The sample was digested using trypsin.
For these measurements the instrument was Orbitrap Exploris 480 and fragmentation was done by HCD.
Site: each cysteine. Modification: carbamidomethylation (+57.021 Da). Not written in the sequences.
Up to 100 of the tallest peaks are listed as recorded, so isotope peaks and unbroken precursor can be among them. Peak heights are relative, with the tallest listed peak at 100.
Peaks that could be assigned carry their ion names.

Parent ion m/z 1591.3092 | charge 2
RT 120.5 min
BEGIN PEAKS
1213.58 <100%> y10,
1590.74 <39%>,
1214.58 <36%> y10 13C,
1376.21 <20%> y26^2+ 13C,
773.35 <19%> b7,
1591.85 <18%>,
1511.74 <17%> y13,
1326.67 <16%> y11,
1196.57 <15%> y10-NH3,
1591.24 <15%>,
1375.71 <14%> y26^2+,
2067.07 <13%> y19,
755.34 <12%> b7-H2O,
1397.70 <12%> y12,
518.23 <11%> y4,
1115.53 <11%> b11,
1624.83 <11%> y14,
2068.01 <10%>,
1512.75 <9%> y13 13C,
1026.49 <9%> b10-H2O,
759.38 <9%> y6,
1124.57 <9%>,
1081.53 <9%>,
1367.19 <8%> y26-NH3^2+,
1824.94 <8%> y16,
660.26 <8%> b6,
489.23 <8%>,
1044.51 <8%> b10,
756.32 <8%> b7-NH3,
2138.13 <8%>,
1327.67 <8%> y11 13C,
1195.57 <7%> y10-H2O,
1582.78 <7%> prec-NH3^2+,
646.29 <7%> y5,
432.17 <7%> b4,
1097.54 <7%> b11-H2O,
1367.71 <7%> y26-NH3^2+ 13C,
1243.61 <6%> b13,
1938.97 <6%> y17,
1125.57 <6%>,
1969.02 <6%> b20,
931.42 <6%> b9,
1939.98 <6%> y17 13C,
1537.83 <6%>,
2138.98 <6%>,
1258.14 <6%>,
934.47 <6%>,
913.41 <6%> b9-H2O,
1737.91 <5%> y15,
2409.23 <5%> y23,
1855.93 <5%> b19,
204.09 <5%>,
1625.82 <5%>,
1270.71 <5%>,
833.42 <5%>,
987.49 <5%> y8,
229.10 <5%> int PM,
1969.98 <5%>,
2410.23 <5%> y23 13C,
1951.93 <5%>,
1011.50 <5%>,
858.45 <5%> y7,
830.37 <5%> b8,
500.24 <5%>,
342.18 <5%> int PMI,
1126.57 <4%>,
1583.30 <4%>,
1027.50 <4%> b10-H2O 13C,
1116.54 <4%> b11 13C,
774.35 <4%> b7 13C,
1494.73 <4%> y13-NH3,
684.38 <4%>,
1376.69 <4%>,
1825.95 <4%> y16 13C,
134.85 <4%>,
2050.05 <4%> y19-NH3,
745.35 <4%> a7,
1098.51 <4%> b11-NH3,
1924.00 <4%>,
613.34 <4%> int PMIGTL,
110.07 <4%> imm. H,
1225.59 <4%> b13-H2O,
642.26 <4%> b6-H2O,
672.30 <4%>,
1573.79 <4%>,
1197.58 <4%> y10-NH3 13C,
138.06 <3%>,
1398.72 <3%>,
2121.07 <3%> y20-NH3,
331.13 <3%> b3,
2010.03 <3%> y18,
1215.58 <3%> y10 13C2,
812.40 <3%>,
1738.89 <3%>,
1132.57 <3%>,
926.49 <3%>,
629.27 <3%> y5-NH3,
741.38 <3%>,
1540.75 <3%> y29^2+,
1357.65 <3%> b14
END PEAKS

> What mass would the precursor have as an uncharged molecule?
Multiplying (m/z − 1.00728) by 2 gives a neutral mass of 3180.604 Da.

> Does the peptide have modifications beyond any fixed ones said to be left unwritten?
No, none.

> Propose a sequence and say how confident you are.
* TNDTPMIGTLAGANSLLNALPEEVIQHTFN (confidence 0.99)

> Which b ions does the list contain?
b3, b4, b6, b7, b8, b9, b10, b11, b13, b14, b19 and b20.

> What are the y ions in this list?
y4, y5, y6, y7, y8, y10, y11, y12, y13, y14, y15, y16, y17, y18, y19, y23, y26 and y29.